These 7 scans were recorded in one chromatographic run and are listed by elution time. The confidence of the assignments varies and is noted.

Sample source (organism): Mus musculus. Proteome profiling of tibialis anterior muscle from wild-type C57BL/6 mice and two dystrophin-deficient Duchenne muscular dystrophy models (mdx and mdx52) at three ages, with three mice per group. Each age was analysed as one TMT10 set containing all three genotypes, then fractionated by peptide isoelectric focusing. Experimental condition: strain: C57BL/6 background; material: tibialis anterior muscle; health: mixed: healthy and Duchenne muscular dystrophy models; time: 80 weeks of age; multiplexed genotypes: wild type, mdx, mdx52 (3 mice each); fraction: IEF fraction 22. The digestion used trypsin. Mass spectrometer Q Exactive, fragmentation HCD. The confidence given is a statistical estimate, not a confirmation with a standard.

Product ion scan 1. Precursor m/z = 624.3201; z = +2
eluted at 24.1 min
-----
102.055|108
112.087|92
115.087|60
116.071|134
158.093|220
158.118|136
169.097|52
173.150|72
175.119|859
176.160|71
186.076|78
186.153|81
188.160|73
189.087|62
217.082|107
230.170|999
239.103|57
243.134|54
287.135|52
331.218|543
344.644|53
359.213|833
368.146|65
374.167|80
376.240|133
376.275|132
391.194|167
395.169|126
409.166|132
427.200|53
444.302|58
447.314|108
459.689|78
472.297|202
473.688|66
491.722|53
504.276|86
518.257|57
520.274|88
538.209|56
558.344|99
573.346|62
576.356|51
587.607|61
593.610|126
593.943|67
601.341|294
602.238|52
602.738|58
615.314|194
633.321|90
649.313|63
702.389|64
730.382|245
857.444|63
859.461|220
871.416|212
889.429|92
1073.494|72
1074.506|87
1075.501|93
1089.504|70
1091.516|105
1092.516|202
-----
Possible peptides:
1. [TMT6plex]-EIEEE[Methyl]AER, moderate
2. [TMT6plex]-EIEEEAE[Methyl]R, very weak
Localization is not certain.
Identified fragments (first sequence): 102.055 is immonium E; 112.087 is immonium R-NH3; 158.093 is y1-NH3+; 175.119 is y1+; 230.170 is intact tag; 243.134 is internal IE; 287.135 is y2-NH3+; 331.218 is a1+; 359.213 is b1+; 444.302 is a2+; 472.297 is b2+; 518.257 is y4+; 573.346 is a3+; 601.341 is b3+; 615.314 is precursor-H2O++; 702.389 is a4+; 730.382 is b4+; 871.416 is y7-H2O+; 889.429 is y7+

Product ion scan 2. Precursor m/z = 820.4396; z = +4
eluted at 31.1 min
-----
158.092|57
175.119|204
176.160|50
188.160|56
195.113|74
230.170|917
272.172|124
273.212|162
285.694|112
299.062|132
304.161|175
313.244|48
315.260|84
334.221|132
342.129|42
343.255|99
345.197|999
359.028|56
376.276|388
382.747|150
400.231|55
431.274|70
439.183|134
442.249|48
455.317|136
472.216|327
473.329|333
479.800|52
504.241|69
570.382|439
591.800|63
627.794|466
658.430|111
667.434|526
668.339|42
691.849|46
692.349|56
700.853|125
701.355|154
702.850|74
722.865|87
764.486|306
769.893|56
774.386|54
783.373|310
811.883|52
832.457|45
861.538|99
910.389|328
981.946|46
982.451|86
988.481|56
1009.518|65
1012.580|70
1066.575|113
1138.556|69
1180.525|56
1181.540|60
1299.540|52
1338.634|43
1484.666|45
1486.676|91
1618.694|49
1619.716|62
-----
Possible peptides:
1. [TMT6plex]-DPPEDAREDPAAAGPEDK[TMT6plex]PPPPPPK[TMT6plex] isolated at M+1, very strong
Backbone bonds with an ion: 13 of 24; Order taken from the database: P3-E4, A6-D9, P10-D17
Identified fragments: 195.113 is internal PP; 230.170 is intact tag; 285.694 is y3++; 334.221 is y4++; 342.129 is internal PED; 345.197 is b1+; 376.276 is y1+; 382.747 is y5++; 431.274 is y6++; 439.183 is internal PPED; 442.249 is b2+; 455.317 is y2-H2O+; 472.216 is internal EDAR; 473.329 is y2+; 479.800 is y7++; 570.382 is y3+; 627.794 is b9++; 658.430 is y8++; 667.434 is y4+; 668.339 is b4+; 764.486 is y5+; 783.373 is b5+; 832.457 is y20+++; 861.538 is y6+; 981.946 is b17++; 982.451 is b17++ 13C; 1012.580 is y16++

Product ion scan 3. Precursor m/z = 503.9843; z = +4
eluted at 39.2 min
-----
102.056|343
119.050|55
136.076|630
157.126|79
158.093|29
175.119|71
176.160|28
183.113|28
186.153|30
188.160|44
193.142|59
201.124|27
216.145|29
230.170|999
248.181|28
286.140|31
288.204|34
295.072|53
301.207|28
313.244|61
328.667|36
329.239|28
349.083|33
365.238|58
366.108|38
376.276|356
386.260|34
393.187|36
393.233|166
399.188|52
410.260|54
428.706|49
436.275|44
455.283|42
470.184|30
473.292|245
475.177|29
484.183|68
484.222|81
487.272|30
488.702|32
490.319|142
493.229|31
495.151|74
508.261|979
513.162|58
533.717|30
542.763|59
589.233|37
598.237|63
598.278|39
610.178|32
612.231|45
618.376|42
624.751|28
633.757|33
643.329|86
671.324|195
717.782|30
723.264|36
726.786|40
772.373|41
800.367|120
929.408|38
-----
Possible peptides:
1. [TMT6plex]-YDYEEVEAEGANK[TMT6plex], carrying a calcium ion in place of two protons (+37.947 Da) at an undetermined site, strong
Identified fragments: 102.056 is immonium E; 136.076 is immonium Y; 230.170 is intact tag; 365.238 is a1+; 376.276 is y1+; 393.187 is y5++; 393.233 is b1+; 428.706 is y6++; 473.292 is y2-NH3+; 484.222 is y7-H2O++; 490.319 is y2+; 493.229 is y7++; 508.261 is b2+; 542.763 is y8++; 598.278 is y9-H2O++; 618.376 is y4+; 643.329 is a3+; 671.324 is b3+; 772.373 is a4+; 800.367 is b4+; 929.408 is b5+

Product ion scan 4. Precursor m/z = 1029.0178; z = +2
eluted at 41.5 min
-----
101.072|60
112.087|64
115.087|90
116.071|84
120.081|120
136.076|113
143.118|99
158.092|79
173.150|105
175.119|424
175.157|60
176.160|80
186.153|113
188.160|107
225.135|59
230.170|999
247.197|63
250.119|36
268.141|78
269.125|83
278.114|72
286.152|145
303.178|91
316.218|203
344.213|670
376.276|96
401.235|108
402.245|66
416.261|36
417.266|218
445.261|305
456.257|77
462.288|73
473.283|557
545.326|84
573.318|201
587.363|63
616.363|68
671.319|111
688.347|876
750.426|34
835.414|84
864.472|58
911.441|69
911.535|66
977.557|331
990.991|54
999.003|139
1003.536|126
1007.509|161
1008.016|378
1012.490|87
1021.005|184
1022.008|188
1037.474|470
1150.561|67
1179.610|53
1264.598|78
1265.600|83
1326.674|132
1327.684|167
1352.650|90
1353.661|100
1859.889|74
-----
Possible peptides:
1. [TMT6plex]-NTQDFSDIN[Deamidated]YRGIQR, strong
Backbone bonds with an ion: 11 of 14; Order taken from the database: S6-D7, N9-R11
Identified fragments: 101.072 is immonium Q; 112.087 is immonium R-NH3; 120.081 is immonium F; 136.076 is immonium Y; 158.092 is y1-NH3+; 175.119 is y1+; 230.170 is intact tag; 286.152 is y2-NH3+; 303.178 is y2+; 316.218 is a1+; 344.213 is b1+; 416.261 is y3+; 417.266 is a2+; 445.261 is b2+; 456.257 is y4-NH3+; 473.283 is y4+; 545.326 is a3+; 573.318 is b3+; 671.319 is b4-NH3+; 688.347 is b4+; 835.414 is b5+; 1003.536 is y8-NH3+; 1037.474 is b7+; 1150.561 is b8+; 1352.650 is y11-NH3+; 1353.661 is y11-NH3+ 13C

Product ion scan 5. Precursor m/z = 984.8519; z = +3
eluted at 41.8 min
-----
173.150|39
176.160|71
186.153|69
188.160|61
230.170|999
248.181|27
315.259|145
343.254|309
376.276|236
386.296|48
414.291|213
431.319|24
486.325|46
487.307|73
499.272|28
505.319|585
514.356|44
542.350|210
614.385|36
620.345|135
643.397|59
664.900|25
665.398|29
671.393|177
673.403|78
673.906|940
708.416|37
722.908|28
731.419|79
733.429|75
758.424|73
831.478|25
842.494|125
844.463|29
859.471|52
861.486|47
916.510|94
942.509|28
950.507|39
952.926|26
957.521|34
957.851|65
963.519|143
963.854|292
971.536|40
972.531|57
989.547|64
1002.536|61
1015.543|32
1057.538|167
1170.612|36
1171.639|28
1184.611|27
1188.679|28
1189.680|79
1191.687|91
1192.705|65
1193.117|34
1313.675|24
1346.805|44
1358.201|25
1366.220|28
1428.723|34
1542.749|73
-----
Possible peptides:
1. [TMT6plex]-LAQESTM[Oxidation]DVE[Methyl]ND[Methyl]K[TMT6plex]QQLDEK[TMT6plex], weak
2. [TMT6plex]-LAQESTM[Oxidation]D[Methyl]VE[Methyl]NDK[TMT6plex]QQLDEK[TMT6plex], very weak
Localization is not certain.
Identified fragments (first sequence): 230.170 is intact tag; 315.259 is a1+; 343.254 is b1+; 376.276 is y1+; 386.296 is a2+; 414.291 is b2+; 486.325 is internal K[TMT6plex]Q; 487.307 is y2-H2O+; 505.319 is y2+; 514.356 is a3+; 542.350 is b3+; 614.385 is internal K[TMT6plex]QQ; 620.345 is y3+; 643.397 is a4+; 664.900 is y7-H2O++; 665.398 is y7-NH3++; 671.393 is b4+; 673.906 is y7++; 733.429 is y4+; 758.424 is b5+; 831.478 is a6+; 844.463 is y5-NH3+; 859.471 is b6+; 861.486 is y5+; 916.510 is y11++; 942.509 is b7-CH4SO+; 963.519 is precursor-CH4SO+++; 963.854 is precursor-CH4SO+++ 13C; 971.536 is y6-H2O+; 989.547 is y6+; 1057.538 is b8-CH4SO+; 1346.805 is y7+; 1542.749 is b12-CH4SO+

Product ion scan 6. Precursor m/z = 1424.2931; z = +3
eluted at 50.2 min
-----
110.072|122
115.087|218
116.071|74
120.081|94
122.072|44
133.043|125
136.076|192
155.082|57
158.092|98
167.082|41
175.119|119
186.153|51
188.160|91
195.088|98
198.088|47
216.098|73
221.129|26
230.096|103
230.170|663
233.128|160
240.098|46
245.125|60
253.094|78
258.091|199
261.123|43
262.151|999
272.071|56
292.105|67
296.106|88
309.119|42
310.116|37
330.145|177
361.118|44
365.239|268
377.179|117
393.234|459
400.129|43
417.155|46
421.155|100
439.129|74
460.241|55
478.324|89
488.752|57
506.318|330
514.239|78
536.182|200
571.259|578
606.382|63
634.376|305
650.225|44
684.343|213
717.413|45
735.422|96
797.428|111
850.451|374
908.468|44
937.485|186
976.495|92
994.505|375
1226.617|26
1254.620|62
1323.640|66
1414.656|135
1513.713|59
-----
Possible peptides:
1. [TMT6plex]-YIQTDSGPYC[Carbamidomethyl]VPC[Carbamidomethyl]YDNTFANTC[Carbamidomethyl]AEC[Carbamidomethyl]QQLIGHDSR isolated at M+1, strong
Backbone bonds with an ion: 17 of 33; Order taken from the database: P8-Y9, P12-Q27
Identified fragments: 110.072 is immonium H; 120.081 is immonium F; 133.043 is immonium C(cam); 136.076 is immonium Y; 155.082 is internal GP; 158.092 is y1-NH3+; 175.119 is y1+; 195.088 is internal GH; 198.088 is internal NT-H2O; 216.098 is internal NT; 230.096 is internal PC[Carbamidomethyl]-CO; 230.170 is intact tag; 233.128 is internal PY-CO; 245.125 is y2-NH3+; 253.094 is internal HD; 258.091 is internal PC[Carbamidomethyl]; 261.123 is internal PY; 262.151 is y2+; 310.116 is internal GHD; 361.118 is internal C[Carbamidomethyl]AE; 365.239 is a1+; 377.179 is y3+; 393.234 is b1+; 417.155 is internal C[Carbamidomethyl]QQ; 421.155 is internal PYC[Carbamidomethyl]; 439.129 is internal C[Carbamidomethyl]YD; 478.324 is a2+; 506.318 is b2+; 514.239 is y4+; 536.182 is internal PC[Carbamidomethyl]YD; 571.259 is y5+; 606.382 is a3+; 634.376 is b3+; 650.225 is internal PC[Carbamidomethyl]YDN; 684.343 is y6+; 717.413 is b4-H2O+; 735.422 is b4+; 797.428 is y7+; 850.451 is b5+; 908.468 is y8-NH3+; 937.485 is b6+; 976.495 is b7-H2O+; 994.505 is b7+; 1254.620 is b9+; 1414.656 is b10+; 1513.713 is b11+

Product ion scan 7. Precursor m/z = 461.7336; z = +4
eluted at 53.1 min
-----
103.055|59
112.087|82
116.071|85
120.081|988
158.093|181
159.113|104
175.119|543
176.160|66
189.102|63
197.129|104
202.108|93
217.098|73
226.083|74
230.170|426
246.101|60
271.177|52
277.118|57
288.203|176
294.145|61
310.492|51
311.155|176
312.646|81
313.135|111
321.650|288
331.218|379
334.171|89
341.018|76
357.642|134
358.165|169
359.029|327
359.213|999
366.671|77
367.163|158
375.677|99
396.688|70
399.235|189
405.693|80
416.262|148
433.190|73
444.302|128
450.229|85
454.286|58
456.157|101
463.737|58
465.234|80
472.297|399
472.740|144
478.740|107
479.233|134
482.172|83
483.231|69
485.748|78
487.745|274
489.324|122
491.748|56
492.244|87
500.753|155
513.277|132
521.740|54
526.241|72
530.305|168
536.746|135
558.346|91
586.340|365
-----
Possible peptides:
1. [TMT6plex]-ELNFSVDEINQIR, carrying a calcium ion in place of two protons (+37.947 Da) at an undetermined site, strong
Identified fragments: 112.087 is immonium R-NH3; 120.081 is immonium F; 158.093 is y1-NH3+; 175.119 is y1+; 230.170 is intact tag; 271.177 is y2-NH3+; 288.203 is y2+; 331.218 is a1+; 359.213 is b1+; 396.688 is y6-H2O++; 399.235 is y3-NH3+; 405.693 is y6++; 416.262 is y3+; 444.302 is a2+; 454.286 is b2-H2O+; 472.297 is b2+; 513.277 is y4-NH3+; 530.305 is y4+; 558.346 is a3+; 586.340 is b3+